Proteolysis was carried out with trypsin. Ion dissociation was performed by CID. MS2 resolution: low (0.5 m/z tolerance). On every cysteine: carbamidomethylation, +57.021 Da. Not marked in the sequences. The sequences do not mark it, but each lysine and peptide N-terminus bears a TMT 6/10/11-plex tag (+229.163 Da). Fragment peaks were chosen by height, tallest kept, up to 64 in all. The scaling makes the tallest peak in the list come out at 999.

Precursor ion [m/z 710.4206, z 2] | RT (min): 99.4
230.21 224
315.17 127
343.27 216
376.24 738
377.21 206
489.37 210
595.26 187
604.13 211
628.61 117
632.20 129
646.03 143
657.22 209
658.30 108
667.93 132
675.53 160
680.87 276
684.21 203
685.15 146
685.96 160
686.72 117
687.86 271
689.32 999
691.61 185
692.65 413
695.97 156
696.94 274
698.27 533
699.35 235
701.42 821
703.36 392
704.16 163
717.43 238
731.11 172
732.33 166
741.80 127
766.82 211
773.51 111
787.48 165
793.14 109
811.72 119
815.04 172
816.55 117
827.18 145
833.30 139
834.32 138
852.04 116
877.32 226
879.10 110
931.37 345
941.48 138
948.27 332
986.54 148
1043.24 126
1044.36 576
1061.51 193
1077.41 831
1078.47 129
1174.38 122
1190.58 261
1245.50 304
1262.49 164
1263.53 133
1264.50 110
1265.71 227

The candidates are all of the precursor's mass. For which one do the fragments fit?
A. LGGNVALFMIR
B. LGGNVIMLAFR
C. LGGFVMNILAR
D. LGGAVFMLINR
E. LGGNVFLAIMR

C, i.e. LGGFVMNILAR.

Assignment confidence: very strong, 99%
Annotated peaks: 1077.41 [y10]; 701.42 [precursor-18^2]; 1044.36 [b8-17]; 703.36 [b5]; 931.37 [b7-17]; 948.27 [b7]; 1245.50 [b10]; 717.43 [y6]; 343.27 [b1]; 604.13 [b4]; 1061.51 [b8]; 704.16 [b5 13C]; 1078.47 [y10 13C]; 315.17 [a1]; 1174.38 [b9]